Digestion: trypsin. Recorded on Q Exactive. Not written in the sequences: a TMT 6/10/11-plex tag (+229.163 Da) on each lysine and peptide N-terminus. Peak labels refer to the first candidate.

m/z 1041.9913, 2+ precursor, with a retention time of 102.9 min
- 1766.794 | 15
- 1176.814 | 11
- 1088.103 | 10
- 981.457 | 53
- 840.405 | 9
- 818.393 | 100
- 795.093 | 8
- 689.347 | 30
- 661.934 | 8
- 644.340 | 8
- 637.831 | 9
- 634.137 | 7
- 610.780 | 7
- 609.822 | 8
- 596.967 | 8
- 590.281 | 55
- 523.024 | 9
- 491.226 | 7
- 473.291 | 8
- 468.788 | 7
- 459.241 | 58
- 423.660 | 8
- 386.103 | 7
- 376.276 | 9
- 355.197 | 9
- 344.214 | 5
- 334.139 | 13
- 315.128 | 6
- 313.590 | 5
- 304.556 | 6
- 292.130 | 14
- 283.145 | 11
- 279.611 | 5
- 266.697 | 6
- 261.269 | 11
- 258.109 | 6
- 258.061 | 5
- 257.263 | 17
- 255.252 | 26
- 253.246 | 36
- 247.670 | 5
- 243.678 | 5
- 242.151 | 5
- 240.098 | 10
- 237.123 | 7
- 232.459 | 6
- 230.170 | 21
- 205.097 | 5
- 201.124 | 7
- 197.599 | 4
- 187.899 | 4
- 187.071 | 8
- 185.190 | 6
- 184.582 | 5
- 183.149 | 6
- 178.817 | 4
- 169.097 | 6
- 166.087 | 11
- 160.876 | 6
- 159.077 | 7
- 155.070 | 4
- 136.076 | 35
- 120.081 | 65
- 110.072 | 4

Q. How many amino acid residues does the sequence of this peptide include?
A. Its length is 16 residues.

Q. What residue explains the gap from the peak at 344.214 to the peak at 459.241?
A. The observed gap, 115.027, agrees with the residue mass of aspartate (D), 115.027.

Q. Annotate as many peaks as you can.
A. 166.087 is y1+ | 237.123 is y2+ | 344.214 is b1+ | 459.241 is b2+ | 590.281 is b3+ | 689.347 is b4+ | 818.393 is b5+ | 981.457 is b6+ | 159.077 is internal GE-CO | 187.071 is internal GE | 201.124 is internal LS | 205.097 is internal FG | 240.098 is internal EQ-H2O | 242.151 is internal QL | 258.109 is internal EQ | 292.130 is internal SGF | 315.128 is internal GEQ | 334.139 is internal FGE | 120.081 is imm F | 136.076 is imm Y | 230.170 is tag ion

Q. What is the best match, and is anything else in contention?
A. NDMVEYFGEQLSGFAF [confident]

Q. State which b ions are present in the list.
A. b1, b2, b3, b4, b5 and b6.

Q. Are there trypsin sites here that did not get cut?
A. No, none.

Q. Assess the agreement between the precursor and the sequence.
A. The expected m/z is 1041.9876, making the error +3.5 ppm.

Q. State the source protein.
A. 5-methyltetrahydropteroyltriglutamate--homocysteine S-methyltransferase (KIW84_053235, A0A9D4WS68, Pisum sativum), residues 540 to 555 (not unique: other genes encoding it, 2).